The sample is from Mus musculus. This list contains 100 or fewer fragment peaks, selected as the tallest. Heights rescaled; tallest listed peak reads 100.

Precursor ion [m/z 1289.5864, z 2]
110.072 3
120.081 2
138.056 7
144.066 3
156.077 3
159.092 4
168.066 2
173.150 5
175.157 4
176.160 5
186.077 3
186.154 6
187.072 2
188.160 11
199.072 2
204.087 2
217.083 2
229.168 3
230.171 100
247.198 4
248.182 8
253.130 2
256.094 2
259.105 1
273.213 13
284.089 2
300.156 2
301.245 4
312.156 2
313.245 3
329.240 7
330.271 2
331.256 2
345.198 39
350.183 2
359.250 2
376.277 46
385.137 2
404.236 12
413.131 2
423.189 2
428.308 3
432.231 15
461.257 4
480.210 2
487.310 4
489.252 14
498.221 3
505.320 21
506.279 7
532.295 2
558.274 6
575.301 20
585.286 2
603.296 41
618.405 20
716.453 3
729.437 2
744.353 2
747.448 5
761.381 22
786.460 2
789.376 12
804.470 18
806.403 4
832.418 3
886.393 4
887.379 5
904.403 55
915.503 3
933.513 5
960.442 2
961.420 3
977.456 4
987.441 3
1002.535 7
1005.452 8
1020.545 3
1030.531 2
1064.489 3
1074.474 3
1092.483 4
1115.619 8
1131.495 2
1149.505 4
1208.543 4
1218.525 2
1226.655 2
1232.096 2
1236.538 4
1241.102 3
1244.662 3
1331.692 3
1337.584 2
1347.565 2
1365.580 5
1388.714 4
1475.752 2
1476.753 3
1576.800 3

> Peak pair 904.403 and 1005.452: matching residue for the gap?
The gap equals 101.049 and corresponds to threonine (T), which has a residue mass of 101.048.

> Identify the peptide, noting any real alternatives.
[+229.1629]-DSGNWDTSGSELS[+79.9663]EGELEK[+229.1629]
Confidence: 0.99

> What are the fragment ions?
230.171 intact tag | 904.403 b6 | 376.277 y1 | 603.296 b4 | 345.198 b1 | 761.381 a5 | 505.320 y2 | 575.301 a4 | 618.405 y3 | 804.470 y5 | 432.231 b2 | 489.252 b3 | 789.376 b5 | 404.236 a2 | 1115.619 y8-H3PO4 | 1005.452 b7 | 1002.535 y7-H3PO4 | 887.379 b6-NH3 | 933.513 y6 | 1365.580 b11 | 747.448 y4 | 1092.483 b8 | 1149.505 b9 | 886.393 b6-H2O | 1236.538 b10 | 487.310 y2-H2O | 1208.543 a10 | 1388.714 y11-H3PO4 | 977.456 a7 | 461.257 a3 | 159.092 Imm-W | 915.503 y6-H2O | 1064.489 a8 | 987.441 b7-H2O | 1074.474 b8-H2O | 1576.800 y13-H3PO4 | 1244.662 y9-H3PO4 | 1476.753 y12-H3PO4 M+1 | 1331.692 y10-H3PO4 | 1337.584 a11 | 1218.525 b10-H2O | 1475.752 y12-H3PO4 | 199.072 int. DT-H2O | 1347.565 b11-H2O | 729.437 y4-H2O | 585.286 b4-H2O | 217.083 int. DT | 187.072 int. EG | 1131.495 b9-H2O | 359.250 y1-NH3 | 300.156 int. GEL | 786.460 y5-H2O | 259.105 int. SGN

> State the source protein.
Pre-mRNA-processing factor 40 homolog A (Prpf40a, Q9R1C7), residues 922 to 940.

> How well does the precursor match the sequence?
The calculated m/z comes out at 1289.5835, for an error of +2.2 ppm.

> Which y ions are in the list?
y1, y2, y3, y4, y5 and y6.

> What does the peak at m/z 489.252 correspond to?
m/z 489.252 = b3; the first 3 residues (DSG), charge 1+.